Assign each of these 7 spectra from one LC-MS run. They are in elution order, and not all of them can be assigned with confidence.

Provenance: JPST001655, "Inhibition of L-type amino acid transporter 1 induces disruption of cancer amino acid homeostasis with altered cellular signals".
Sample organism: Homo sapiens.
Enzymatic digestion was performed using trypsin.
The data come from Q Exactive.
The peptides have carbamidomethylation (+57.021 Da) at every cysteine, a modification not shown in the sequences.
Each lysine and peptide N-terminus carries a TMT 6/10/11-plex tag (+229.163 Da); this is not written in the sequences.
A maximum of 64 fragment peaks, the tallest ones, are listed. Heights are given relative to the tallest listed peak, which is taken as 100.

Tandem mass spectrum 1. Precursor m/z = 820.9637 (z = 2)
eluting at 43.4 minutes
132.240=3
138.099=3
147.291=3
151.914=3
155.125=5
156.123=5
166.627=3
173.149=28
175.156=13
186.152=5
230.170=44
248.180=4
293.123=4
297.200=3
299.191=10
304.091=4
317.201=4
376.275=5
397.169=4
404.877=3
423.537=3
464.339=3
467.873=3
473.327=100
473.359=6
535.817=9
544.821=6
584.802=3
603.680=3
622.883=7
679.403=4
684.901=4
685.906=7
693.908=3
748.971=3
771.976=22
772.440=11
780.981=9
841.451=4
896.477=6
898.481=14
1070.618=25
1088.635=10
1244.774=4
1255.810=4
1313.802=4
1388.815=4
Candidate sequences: {"S[Phospho]PTKTDPK": "90%"}
Modified residues: phosphorylation on S1 | Bonds covered: 3 of 7 | Order not shown by the fragments: P2-D6
Labelled peaks: 230.170 is whole tag, 376.275 is y1, 397.169 is b1, 473.327 is y2, 535.817 is b6-98^2+, 584.802 is b6^2+, 622.883 is y7^2+, 771.976 is prec-98^2+, 772.440 is int PTKTD, 1070.618 is b6-98

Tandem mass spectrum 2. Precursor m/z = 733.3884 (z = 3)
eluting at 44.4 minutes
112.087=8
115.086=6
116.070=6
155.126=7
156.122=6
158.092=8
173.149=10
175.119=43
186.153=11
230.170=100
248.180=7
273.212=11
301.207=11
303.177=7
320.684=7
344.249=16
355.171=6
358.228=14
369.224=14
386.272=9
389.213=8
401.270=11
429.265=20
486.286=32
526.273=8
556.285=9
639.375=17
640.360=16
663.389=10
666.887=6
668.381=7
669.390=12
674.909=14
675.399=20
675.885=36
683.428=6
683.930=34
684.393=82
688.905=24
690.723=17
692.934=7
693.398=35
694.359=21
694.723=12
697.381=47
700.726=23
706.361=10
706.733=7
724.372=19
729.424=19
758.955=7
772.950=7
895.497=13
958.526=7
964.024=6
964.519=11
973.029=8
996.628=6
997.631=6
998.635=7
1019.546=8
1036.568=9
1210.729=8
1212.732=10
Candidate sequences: {"AGAGPGGPPQKPAPS[Phospho]SQR": "50%", "AGAGPGGPPQKPAPSS[Phospho]QR": "50%"}
Labelled peaks (top candidate): 112.087 is Imm-R-17, 158.092 is y1-17, 175.119 is y1, 230.170 is whole tag, 273.212 is a1, 301.207 is b1, 303.177 is y2, 358.228 is b2, 401.270 is a3, 429.265 is b3, 486.286 is b4, 556.285 is y5-98, 640.360 is b6, 669.390 is a7, 688.905 is b11^2+, 697.381 is b7, 700.726 is prec-98^3+, 724.372 is y7-98, 772.950 is b13^2+, 1019.546 is b10

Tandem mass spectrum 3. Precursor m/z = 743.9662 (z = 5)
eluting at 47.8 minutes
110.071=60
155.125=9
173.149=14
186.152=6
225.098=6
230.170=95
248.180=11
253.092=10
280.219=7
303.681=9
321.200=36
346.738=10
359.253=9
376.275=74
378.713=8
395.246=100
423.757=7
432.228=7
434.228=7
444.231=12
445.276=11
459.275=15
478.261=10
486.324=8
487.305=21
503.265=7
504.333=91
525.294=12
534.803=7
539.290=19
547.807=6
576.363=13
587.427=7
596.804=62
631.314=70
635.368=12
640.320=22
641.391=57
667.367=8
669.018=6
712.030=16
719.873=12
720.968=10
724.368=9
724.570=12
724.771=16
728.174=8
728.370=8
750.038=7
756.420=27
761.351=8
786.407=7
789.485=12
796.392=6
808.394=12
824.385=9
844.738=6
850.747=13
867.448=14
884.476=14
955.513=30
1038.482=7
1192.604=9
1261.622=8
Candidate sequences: {"KSDGACDS[Phospho]PSSDKENSSQIAQDHQK": "75%", "KSDGACDSPS[Phospho]SDKENSSQIAQDHQK": "10%", "KSDGACDSPSS[Phospho]DKENSSQIAQDHQK": "10%"}
Labelled peaks (top candidate): 110.071 is Imm-H, 225.098 is int DH-28, 230.170 is whole tag, 253.092 is int DH, 321.200 is y3^2+, 376.275 is y1, 378.713 is y4^2+, 395.246 is b3^2+, 423.757 is b4^2+, 434.228 is y5-17^2+, 459.275 is b5^2+, 478.261 is y6^2+, 486.324 is y2-18, 487.305 is y2-17, 504.333 is y2, 534.803 is y7^2+, 539.290 is b6^2+, 587.427 is b1, 596.804 is b7^2+, 631.314 is b8-98^2+, 641.391 is y3, 724.368 is prec-98^5+, 724.570 is prec-98^5+ M+1, 724.771 is prec-98^5+ M+2, 756.420 is y4, 786.407 is y17^3+, 789.485 is b3, 824.385 is b12-98^2+, 867.448 is y5-17, 884.476 is y5, 955.513 is y6, 1192.604 is b7, 1261.622 is b8-98

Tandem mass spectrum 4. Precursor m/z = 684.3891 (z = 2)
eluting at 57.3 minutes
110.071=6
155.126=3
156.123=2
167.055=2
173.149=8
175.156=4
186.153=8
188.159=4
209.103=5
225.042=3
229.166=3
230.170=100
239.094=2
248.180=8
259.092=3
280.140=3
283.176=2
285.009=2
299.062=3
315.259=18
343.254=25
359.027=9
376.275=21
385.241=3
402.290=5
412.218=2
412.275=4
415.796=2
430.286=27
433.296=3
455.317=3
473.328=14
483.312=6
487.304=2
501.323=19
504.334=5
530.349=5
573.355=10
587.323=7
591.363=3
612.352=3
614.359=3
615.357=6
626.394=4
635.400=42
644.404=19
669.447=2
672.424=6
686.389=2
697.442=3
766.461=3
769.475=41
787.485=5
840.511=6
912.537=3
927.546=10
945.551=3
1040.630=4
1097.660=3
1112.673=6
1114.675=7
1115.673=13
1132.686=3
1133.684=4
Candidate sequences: {"LSAPVS[Phospho]QK": "99%"}
Modified residues: phosphorylation on S6 | Bonds covered: 6 of 7 | Order not shown by the fragments: P4-V5
Labelled peaks: 230.170 is whole tag, 315.259 is a1, 343.254 is b1, 376.275 is y1, 385.241 is y5-98^2+, 402.290 is a2, 412.275 is b2-18, 430.286 is b2, 473.328 is a3, 483.312 is b3-18, 487.304 is y2-17, 501.323 is b3, 504.334 is y2, 573.355 is y3-98, 635.400 is prec-98^2+, 669.447 is a5, 672.424 is y4-98, 697.442 is b5, 766.461 is b6-98, 769.475 is y5-98, 840.511 is y6-98, 927.546 is y7-98

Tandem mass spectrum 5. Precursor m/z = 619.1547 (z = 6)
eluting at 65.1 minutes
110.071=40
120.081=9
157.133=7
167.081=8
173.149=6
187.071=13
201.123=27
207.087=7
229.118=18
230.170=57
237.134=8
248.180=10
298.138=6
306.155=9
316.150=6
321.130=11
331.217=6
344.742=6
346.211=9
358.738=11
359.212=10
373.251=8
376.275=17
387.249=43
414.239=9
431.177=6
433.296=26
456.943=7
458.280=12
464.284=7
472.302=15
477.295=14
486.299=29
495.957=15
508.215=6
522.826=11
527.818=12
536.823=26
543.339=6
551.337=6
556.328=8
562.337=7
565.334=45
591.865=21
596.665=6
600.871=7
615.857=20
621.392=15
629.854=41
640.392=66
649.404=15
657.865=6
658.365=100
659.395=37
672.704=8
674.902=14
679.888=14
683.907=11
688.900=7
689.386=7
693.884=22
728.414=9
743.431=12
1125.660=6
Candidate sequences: {"EKGPTTGEGALDLS[Phospho]DVHSPPKS[Phospho]PEGK": "60%", "EKGPTTGEGALDLSDVHS[Phospho]PPKS[Phospho]PEGK": "40%"}
Labelled peaks (top candidate): 110.071 is Imm-H, 187.071 is int GE, 201.123 is int LD-28, 229.118 is int LD, 230.170 is whole tag, 237.134 is int VH, 331.217 is a1, 358.738 is b2^2+, 359.212 is b1, 376.275 is y1, 387.249 is b3^2+, 433.296 is y2, 477.295 is b5-18^2+, 486.299 is b5^2+, 527.818 is b6-18^2+, 536.823 is b6^2+, 543.339 is y6-98^2+, 556.328 is b7-18^2+, 562.337 is y3, 565.334 is b7^2+, 591.865 is y7-98^2+, 629.854 is b8^2+, 640.392 is y8-98^2+, 658.365 is b9^2+, 659.395 is y4, 683.907 is y9-98^2+, 689.386 is y8^2+, 693.884 is b10^2+, 728.414 is y5-98

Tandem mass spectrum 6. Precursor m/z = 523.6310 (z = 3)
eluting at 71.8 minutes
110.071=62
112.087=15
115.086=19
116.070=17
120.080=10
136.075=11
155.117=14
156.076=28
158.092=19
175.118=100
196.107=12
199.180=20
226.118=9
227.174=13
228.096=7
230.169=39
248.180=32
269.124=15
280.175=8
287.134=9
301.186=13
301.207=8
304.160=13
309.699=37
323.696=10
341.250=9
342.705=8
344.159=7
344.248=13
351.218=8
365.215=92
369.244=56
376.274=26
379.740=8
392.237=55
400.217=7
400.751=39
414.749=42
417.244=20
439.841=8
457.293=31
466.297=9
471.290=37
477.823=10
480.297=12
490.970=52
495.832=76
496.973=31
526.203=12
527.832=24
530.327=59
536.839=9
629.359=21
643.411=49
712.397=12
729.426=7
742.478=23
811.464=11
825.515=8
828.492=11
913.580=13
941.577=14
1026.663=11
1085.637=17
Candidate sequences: {"RPYT[Phospho]VILIER": "99%"}
Modified residues: phosphorylation on T4 | Bonds covered: 7 of 9 | Order not shown by the fragments: R1-Y3
Labelled peaks: 112.087 is Imm-R-17, 136.075 is Imm-Y, 158.092 is y1-17, 175.118 is y1, 199.180 is int IL-28, 227.174 is int IL, 230.169 is whole tag, 287.134 is y2-17, 304.160 is y2, 323.696 is b3^2+, 365.215 is b4-98^2+, 400.217 is y3-17, 414.749 is b5-98^2+, 417.244 is y3, 466.297 is b2-17, 471.290 is b6-98^2+, 490.970 is prec-98^3+, 527.832 is b7-98^2+, 530.327 is y4, 629.359 is b3-17, 643.411 is y5, 729.426 is b4-98, 742.478 is y6, 825.515 is y7-98, 828.492 is b5-98, 941.577 is b6-98, 1085.637 is y9-98

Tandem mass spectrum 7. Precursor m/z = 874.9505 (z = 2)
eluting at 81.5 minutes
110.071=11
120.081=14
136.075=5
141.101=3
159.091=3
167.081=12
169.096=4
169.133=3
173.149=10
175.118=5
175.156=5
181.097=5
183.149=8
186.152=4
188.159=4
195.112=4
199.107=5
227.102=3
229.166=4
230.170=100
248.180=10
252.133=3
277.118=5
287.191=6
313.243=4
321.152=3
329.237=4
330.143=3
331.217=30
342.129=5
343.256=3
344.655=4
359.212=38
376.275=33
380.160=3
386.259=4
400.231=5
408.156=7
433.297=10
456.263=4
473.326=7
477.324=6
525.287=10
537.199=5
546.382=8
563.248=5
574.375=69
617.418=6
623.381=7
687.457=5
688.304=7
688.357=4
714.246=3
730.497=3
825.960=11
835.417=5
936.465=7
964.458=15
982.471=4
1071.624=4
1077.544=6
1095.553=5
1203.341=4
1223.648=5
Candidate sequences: {"EPS[Phospho]YFEIPTK": "99%"}
Modified residues: phosphorylation on S3 | Bonds covered: 6 of 9 | Order not shown by the fragments: S3-E6
Labelled peaks: 120.081 is Imm-F, 136.075 is Imm-Y, 181.097 is int PT-18, 199.107 is int PT, 230.170 is whole tag, 277.118 is int FE, 331.217 is a1, 359.212 is b1, 376.275 is y1, 456.263 is b2, 477.324 is y2, 525.287 is b3-98, 574.375 is y3, 687.457 is y4, 825.960 is prec-98^2+, 835.417 is b5-98, 964.458 is b6-98, 1077.544 is b7-98